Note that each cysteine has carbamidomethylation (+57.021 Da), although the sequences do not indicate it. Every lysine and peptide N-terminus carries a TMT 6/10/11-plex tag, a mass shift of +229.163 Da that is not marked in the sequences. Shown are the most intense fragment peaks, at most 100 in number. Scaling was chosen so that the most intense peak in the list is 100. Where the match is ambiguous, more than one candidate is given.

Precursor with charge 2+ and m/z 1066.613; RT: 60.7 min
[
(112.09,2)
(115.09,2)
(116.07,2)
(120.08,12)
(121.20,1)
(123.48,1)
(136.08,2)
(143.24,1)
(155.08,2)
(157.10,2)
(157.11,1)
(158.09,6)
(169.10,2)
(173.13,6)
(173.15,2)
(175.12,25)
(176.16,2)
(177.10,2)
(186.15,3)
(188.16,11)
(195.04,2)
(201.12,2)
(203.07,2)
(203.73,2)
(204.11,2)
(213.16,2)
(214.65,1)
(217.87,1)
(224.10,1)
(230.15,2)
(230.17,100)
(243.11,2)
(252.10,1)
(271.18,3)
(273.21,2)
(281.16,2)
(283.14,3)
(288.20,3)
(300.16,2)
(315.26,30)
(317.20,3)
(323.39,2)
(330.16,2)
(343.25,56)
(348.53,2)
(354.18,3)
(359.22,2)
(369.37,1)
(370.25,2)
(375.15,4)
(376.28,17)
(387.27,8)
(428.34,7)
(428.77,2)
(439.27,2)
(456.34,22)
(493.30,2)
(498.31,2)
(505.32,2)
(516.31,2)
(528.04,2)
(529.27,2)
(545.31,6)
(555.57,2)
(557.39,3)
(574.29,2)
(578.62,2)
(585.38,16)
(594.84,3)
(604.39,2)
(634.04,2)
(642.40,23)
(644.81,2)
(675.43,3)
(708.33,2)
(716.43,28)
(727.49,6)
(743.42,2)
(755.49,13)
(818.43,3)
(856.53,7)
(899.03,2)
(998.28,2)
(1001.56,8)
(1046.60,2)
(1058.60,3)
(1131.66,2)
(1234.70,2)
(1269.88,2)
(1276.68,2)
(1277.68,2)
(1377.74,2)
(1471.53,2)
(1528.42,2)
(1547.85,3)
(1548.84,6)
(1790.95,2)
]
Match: LIEGLTFQGLDSLEVLR
Certainty: 0.99
Modifications: only the fixed ones
Elemental formula: C94[13C]4H163N22[15N]O29
Intensity explained: 73%
Bonds covered: 12 of 16
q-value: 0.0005
Source protein: Leucine-rich repeats and immunoglobulin-like domains protein 1 (Lrig1, P70193)
Residues: 227-243
Measured neutral mass: 2131.211 Da
Fragment ions:
- 112.09: immonium R-NH3
- 120.08: immonium F
- 157.11: y1-H2O
- 158.09: y1-NH3
- 173.13: internal-SL-CO
- 175.12: y1
- 201.12: internal-SL
- 203.07: internal-DS
- 213.16: internal-VL
- 230.17: cleaved tag
- 271.18: y2-NH3
- 288.20: y2
- 300.16: internal-IEG
- 315.26: a1
- 330.16: internal-SLE
- 343.25: b1
- 370.25: y3-NH3
- 387.27: y3
- 428.34: a2
- 456.34: b2
- 498.31: y4-H2O
- 516.31: y4
- 557.39: a3
- 585.38: b3
- 642.40: b4
- 716.43: y6
- 727.49: a5
- 755.49: b5
- 856.53: b6
- 1001.56: y9
- 1131.66: b8
- 1276.68: y11
- 1277.68: y11 isotope
- 1377.74: y12
- 1547.85: y14

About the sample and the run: This one is from Mus musculus. The digest was prepared with trypsin. Tandem mass spectra were obtained on Q Exactive by means of HCD fragmentation.